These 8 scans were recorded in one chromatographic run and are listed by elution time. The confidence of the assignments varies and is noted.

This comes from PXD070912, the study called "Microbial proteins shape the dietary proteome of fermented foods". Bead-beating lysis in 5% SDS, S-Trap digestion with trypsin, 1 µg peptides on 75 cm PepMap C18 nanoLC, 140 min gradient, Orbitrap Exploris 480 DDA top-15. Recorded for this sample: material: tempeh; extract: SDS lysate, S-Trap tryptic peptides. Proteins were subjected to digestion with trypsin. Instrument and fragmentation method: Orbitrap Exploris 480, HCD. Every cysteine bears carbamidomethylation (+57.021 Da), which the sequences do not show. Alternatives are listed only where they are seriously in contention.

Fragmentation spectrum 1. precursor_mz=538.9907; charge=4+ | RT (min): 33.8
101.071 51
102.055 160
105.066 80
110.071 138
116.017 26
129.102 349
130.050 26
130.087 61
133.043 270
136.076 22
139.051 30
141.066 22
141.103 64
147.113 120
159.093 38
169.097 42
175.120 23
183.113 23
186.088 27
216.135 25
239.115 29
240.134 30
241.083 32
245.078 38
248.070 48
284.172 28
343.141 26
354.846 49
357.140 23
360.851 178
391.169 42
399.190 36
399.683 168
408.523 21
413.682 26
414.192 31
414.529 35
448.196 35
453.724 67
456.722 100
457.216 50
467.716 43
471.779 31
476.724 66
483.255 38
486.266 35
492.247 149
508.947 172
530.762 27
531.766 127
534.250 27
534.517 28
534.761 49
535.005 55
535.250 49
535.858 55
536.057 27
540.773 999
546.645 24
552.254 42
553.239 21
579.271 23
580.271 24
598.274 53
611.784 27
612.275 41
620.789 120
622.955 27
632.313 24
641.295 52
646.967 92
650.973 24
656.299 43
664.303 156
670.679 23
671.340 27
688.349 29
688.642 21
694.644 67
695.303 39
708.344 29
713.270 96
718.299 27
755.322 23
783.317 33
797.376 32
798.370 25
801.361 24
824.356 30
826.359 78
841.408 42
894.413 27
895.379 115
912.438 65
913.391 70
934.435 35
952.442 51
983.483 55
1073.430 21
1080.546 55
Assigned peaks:
| m/z | ion |
|---|---|
| 147.113 | y1 |
| 284.172 | y2 |
| 598.274 | y5 |
| 841.408 | y7 |
| 912.438 | y8 |
| 456.722 | y8++ |
| 983.483 | y9 |
| 492.247 | y9++ |
| 1080.546 | y10 |
| 540.773 | y10++ |
| 360.851 | y10+++ |
| 620.789 | y11++ |
| 414.192 | y11+++ |
| 664.303 | y12++ |
| 534.250 | y14+++ |
| 622.955 | y16+++ |
| 694.644 | y18+++ |
| 186.088 | b2 |
| 553.239 | b5 |
| 713.270 | b6 |
| 357.140 | b6++ |
| 826.359 | b7 |
| 413.682 | b7++ |
| 913.391 | b8 |
| 1073.430 | b9 |
| 129.102 | y1-H2O |
| 130.087 | y1-NH3 |
| 531.766 | y10-H2O++ |
| 611.784 | y11-H2O++ |
| 612.275 | y11-NH3++ |
| 895.379 | b8-H2O |
| 448.196 | b8-H2O++ |
| 141.103 | internal PA-CO |
| 169.097 | internal PA |
| 239.115 | internal TH |
| 240.134 | internal PAA |
| 248.070 | internal SC |
| 110.071 | H immonium |
| 133.043 | C(cam) immonium |
| 414.529 | y11+++ 13C |
Top candidate: ANTHQ(+0.98)CLSCPAASRPGCHK
Est. probability: 55%
Other possibilities: AN(+0.98)THQCLSCPAASRPGCHK (prob. 40%)
Observed mass: 2151.934 Da

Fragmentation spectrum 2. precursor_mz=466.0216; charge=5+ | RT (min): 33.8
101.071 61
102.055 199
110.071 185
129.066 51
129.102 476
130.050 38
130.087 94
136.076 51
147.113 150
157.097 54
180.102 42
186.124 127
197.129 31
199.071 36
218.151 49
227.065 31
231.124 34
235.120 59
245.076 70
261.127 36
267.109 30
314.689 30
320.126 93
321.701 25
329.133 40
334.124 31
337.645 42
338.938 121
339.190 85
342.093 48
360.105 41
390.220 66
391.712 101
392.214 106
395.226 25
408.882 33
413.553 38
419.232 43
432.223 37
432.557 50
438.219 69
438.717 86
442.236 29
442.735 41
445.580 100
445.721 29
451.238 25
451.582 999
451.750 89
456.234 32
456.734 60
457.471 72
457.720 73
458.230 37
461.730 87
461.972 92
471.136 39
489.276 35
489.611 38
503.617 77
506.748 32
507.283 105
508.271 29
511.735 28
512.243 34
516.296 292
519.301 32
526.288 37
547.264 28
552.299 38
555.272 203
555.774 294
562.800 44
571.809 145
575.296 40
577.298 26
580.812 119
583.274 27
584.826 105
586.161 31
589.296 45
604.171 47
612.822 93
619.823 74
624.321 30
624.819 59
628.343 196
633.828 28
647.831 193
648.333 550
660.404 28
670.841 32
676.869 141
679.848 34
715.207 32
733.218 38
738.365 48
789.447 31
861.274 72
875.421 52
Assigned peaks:
| m/z | ion |
|---|---|
| 147.113 | y1 |
| 516.296 | y9++ |
| 584.826 | y10++ |
| 390.220 | y10+++ |
| 628.343 | y11++ |
| 419.232 | y11+++ |
| 676.869 | y12++ |
| 451.582 | y12+++ |
| 489.276 | y13+++ |
| 245.076 | b2 |
| 360.105 | b3 |
| 604.171 | b5 |
| 733.218 | b6 |
| 861.274 | b7 |
| 129.102 | y1-H2O |
| 130.087 | y1-NH3 |
| 186.124 | y2-H2O |
| 619.823 | y11-NH3++ |
| 227.065 | b2-H2O |
| 342.093 | b3-H2O |
| 471.136 | b4-H2O |
| 586.161 | b5-H2O |
| 715.207 | b6-H2O |
| 102.055 | a1 |
| 101.071 | Q immonium |
| 110.071 | H immonium |
| 489.611 | y13+++ 13C |
Top candidate: EDDEDEQIPSHPPRRPSHGK
Est. probability: 99%
Observed mass: 2325.072 Da

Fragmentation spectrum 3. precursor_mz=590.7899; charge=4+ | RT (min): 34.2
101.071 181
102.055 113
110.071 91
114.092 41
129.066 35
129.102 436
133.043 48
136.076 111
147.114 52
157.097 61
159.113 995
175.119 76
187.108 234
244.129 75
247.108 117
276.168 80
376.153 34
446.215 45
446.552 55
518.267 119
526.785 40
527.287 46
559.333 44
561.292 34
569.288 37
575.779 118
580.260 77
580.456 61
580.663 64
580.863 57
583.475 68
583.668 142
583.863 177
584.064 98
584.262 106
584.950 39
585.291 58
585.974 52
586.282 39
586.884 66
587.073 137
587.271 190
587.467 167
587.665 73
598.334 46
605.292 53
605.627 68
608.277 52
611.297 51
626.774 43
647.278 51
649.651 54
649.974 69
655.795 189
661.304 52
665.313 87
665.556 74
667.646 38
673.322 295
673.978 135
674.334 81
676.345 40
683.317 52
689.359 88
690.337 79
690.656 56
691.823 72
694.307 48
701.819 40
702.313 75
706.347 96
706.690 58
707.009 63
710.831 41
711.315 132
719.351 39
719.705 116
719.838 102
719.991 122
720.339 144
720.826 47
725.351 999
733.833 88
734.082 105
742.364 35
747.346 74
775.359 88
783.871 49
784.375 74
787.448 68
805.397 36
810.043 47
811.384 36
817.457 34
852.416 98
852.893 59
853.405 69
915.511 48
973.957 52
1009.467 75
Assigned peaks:
| m/z | ion |
|---|---|
| 175.119 | y1 |
| 559.333 | y4 |
| 787.448 | y6 |
| 915.511 | y7 |
| 526.785 | y8++ |
| 852.416 | y13++ |
| 611.297 | y14+++ |
| 973.957 | y15++ |
| 649.651 | y15+++ |
| 1009.467 | y16++ |
| 673.322 | y16+++ |
| 706.347 | y17+++ |
| 725.351 | y18+++ |
| 187.108 | b2 |
| 244.129 | b3 |
| 518.267 | y8-NH3++ |
| 159.113 | a2 |
| 586.282 | precursor-H2O++++ |
| 101.071 | Q immonium |
| 102.055 | E immonium |
| 110.071 | H immonium |
| 527.287 | y8++ 13C |
Top candidate: SVGVADQHQQEEHQLDQQKR
Est. probability: 99%
Observed mass: 2359.130 Da

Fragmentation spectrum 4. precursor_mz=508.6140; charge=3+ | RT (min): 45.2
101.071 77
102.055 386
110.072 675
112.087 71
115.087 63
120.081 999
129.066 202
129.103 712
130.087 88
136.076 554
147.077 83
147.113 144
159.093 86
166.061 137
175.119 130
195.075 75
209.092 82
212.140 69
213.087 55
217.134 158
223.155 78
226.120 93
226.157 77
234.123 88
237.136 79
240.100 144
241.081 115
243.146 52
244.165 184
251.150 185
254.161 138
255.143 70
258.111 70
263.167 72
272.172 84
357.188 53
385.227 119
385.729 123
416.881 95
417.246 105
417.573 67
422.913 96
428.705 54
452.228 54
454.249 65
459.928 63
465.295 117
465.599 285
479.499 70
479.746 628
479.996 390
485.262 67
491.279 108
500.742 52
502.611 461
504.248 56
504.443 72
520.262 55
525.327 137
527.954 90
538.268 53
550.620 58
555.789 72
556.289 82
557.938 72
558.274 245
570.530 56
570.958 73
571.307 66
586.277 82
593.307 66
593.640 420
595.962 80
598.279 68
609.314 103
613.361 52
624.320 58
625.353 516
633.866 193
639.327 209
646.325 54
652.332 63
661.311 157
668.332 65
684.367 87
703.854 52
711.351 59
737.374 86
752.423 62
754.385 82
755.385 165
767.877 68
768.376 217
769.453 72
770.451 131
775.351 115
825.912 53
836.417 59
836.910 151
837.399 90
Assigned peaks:
| m/z | ion |
|---|---|
| 175.119 | y1 |
| 272.172 | y2 |
| 525.327 | y4 |
| 263.167 | y4++ |
| 769.453 | y6 |
| 385.227 | y6++ |
| 633.866 | y10++ |
| 422.913 | y10+++ |
| 465.599 | y11+++ |
| 258.111 | b2 |
| 755.385 | b6 |
| 254.161 | y2-H2O |
| 255.143 | y2-NH3 |
| 752.423 | y6-NH3 |
| 625.353 | y10-NH3++ |
| 240.100 | b2-H2O |
| 241.081 | b2-NH3 |
| 737.374 | b6-H2O |
| 102.055 | a1 |
| 502.611 | precursor-H2O+++ |
| 101.071 | Q immonium |
| 112.087 | R-NH3 immonium |
| 120.081 | F immonium |
Top candidate: EQPRPFPFPRPR
Est. probability: 65%
Observed mass: 1522.820 Da

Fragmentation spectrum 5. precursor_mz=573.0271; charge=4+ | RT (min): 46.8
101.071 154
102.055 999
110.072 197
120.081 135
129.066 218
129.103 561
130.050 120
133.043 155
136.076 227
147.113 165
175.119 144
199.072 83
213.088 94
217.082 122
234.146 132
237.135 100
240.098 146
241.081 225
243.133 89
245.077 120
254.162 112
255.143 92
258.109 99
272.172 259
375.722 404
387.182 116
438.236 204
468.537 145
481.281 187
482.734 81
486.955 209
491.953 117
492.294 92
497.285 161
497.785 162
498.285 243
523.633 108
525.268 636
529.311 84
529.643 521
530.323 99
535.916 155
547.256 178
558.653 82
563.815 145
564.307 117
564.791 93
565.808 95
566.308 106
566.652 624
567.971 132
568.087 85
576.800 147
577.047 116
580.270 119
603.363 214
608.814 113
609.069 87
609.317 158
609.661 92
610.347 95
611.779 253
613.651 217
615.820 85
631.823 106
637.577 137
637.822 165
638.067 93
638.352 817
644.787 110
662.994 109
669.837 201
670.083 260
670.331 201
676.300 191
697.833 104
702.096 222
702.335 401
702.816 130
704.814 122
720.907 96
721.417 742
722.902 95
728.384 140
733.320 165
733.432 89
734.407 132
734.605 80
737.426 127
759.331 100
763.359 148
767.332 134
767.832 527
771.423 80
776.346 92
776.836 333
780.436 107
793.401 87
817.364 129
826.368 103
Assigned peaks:
| m/z | ion |
|---|---|
| 147.113 | y1 |
| 234.146 | y2 |
| 438.236 | y4 |
| 525.268 | y5 |
| 638.352 | y6 |
| 737.426 | y7 |
| 482.734 | b8++ |
| 547.256 | b9++ |
| 611.779 | b10++ |
| 676.300 | b11++ |
| 704.814 | b12++ |
| 733.320 | b13++ |
| 776.836 | b14++ |
| 826.368 | b15++ |
| 129.103 | y1-H2O |
| 767.832 | b14-H2O++ |
| 817.364 | b15-H2O++ |
| 101.071 | Q immonium |
| 102.055 | E immonium |
| 110.072 | H immonium |
| 120.081 | F immonium |
Top candidate: KQ(+0.98)GQHQQQEEEGGSVLSGFSK
Est. probability: 20%
Other possibilities: KQGQHQ(+0.98)QQEEEGGSVLSGFSK (prob. 20%); KQGQHQQ(+0.98)QEEEGGSVLSGFSK (prob. 20%); KQGQHQQQ(+0.98)EEEGGSVLSGFSK (prob. 15%)
Observed mass: 2288.079 Da

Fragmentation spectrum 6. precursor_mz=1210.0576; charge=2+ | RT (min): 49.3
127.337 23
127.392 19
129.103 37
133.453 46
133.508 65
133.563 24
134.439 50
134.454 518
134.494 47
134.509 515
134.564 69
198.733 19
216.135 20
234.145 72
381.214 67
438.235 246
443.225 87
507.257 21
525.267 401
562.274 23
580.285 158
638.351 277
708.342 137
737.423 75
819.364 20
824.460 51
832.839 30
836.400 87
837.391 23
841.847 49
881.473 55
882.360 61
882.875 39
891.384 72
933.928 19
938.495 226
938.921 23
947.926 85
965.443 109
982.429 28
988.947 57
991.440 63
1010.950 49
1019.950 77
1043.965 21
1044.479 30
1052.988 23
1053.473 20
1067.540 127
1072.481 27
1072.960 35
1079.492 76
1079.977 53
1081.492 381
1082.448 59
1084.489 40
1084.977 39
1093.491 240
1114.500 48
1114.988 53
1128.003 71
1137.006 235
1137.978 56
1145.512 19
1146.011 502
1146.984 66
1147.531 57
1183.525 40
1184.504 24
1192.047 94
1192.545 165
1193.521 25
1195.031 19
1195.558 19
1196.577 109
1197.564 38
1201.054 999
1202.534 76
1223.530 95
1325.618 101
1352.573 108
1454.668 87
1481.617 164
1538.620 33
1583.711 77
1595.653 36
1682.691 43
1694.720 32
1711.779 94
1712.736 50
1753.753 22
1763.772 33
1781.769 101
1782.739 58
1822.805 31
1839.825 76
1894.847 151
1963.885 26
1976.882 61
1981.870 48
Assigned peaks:
| m/z | ion |
|---|---|
| 234.145 | y2 |
| 381.214 | y3 |
| 438.235 | y4 |
| 525.267 | y5 |
| 638.351 | y6 |
| 737.423 | y7 |
| 824.460 | y8 |
| 881.473 | y9 |
| 938.495 | y10 |
| 1067.540 | y11 |
| 1196.577 | y12 |
| 1325.618 | y13 |
| 1454.668 | y14 |
| 1583.711 | y15 |
| 1711.779 | y16 |
| 1839.825 | y17 |
| 1976.882 | y18 |
| 988.947 | y18++ |
| 1052.988 | y19++ |
| 1081.492 | y20++ |
| 1146.011 | y21++ |
| 443.225 | b4 |
| 580.285 | b5 |
| 708.342 | b6 |
| 836.400 | b7 |
| 965.443 | b8 |
| 1223.530 | b10 |
| 1352.573 | b11 |
| 1481.617 | b12 |
| 1595.653 | b14 |
| 1682.691 | b15 |
| 841.847 | b15++ |
| 1781.769 | b16 |
| 891.384 | b16++ |
| 1894.847 | b17 |
| 947.926 | b17++ |
| 1981.870 | b18 |
| 991.440 | b18++ |
| 1019.950 | b19++ |
| 1093.491 | b20++ |
| 1137.006 | b21++ |
| 129.103 | y1-H2O |
| 216.135 | y2-H2O |
| 507.257 | y5-H2O |
| 1822.805 | y17-NH3 |
| 1043.965 | y19-H2O++ |
| 1072.481 | y20-H2O++ |
| 562.274 | b5-H2O |
| 832.839 | b15-H2O++ |
| 882.875 | b16-NH3++ |
| 938.921 | b17-H2O++ |
| 1963.885 | b18-H2O |
| 982.429 | b18-H2O++ |
| 1010.950 | b19-H2O++ |
| 1084.489 | b20-H2O++ |
| 1084.977 | b20-NH3++ |
| 1128.003 | b21-H2O++ |
| 1753.753 | a16 |
| 1201.054 | precursor-H2O++ |
Top candidate: KQ(+0.98)GQHQQEEEEEGGSVLSGFSK
Est. probability: 95%
Observed mass: 2418.101 Da

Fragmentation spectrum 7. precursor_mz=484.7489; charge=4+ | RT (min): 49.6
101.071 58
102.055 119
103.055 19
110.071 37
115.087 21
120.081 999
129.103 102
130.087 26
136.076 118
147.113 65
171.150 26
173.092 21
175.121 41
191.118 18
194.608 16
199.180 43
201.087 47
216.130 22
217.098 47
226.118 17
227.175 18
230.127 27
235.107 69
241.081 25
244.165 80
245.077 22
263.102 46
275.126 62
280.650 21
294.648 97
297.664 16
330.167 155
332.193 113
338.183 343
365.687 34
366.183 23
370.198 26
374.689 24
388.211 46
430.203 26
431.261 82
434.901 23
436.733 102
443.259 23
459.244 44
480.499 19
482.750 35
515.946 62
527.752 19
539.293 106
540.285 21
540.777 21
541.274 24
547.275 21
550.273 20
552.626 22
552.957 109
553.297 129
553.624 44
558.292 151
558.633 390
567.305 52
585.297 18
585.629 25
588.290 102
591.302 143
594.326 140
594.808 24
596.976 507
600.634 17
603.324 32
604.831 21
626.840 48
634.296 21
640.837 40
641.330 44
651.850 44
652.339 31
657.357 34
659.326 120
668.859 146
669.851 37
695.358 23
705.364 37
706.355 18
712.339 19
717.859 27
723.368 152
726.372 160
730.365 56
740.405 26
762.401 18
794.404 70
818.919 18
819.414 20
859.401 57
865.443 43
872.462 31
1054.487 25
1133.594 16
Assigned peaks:
| m/z | ion |
|---|---|
| 175.121 | y1 |
| 338.183 | y2 |
| 482.750 | y7++ |
| 539.293 | y8++ |
| 603.324 | y9++ |
| 651.850 | y10++ |
| 434.901 | y10+++ |
| 695.358 | y11++ |
| 515.946 | y12+++ |
| 558.633 | y13+++ |
| 596.976 | y14+++ |
| 263.102 | b2 |
| 634.296 | b5 |
| 366.183 | b6++ |
| 859.401 | b7 |
| 430.203 | b7++ |
| 591.302 | y4-H2O |
| 705.364 | y5-NH3 |
| 819.414 | y6-NH3 |
| 594.326 | y9-H2O++ |
| 594.808 | y9-NH3++ |
| 235.107 | a2 |
| 480.499 | precursor-NH3++++ |
| 226.118 | internal PQ |
| 101.071 | Q immonium |
| 120.081 | F immonium |
| 136.076 | Y immonium |
Top candidate: FN(+0.98)QRSPQLQNLRDYR
Est. probability: 95%
Observed mass: 1934.966 Da

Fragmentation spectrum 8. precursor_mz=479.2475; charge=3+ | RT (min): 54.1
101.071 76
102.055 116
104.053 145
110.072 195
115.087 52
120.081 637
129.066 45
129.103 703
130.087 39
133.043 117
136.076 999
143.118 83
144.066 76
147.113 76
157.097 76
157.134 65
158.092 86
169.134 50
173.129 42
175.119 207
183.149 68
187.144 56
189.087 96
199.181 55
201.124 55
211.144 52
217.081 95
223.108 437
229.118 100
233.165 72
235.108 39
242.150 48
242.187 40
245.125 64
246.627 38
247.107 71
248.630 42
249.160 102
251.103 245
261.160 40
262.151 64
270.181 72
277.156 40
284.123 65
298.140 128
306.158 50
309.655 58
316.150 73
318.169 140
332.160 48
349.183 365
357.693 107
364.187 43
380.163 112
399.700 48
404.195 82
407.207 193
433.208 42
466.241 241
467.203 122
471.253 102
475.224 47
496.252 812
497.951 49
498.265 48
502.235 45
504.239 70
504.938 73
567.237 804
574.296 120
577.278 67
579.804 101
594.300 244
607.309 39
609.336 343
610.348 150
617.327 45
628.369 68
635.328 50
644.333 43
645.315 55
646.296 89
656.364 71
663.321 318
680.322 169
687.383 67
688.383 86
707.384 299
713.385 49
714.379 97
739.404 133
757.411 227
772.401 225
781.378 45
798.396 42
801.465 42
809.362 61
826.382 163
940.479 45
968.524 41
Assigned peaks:
| m/z | ion |
|---|---|
| 175.119 | y1 |
| 262.151 | y2 |
| 349.183 | y3 |
| 496.252 | y4 |
| 248.630 | y4++ |
| 609.336 | y5 |
| 772.401 | y6 |
| 968.524 | y8 |
| 467.203 | b5 |
| 663.321 | b7 |
| 826.382 | b8 |
| 245.125 | y2-NH3 |
| 645.315 | b7-H2O |
| 646.296 | b7-NH3 |
| 809.362 | b8-NH3 |
| 158.092 | a2 |
| 635.328 | a7 |
| 110.072 | H immonium |
| 120.081 | F immonium |
| 136.076 | Y immonium |
Top candidate: NAGHSPVYLFSSR at M+1
Est. probability: 99%
Observed mass: 1434.721 Da (M+1 peak)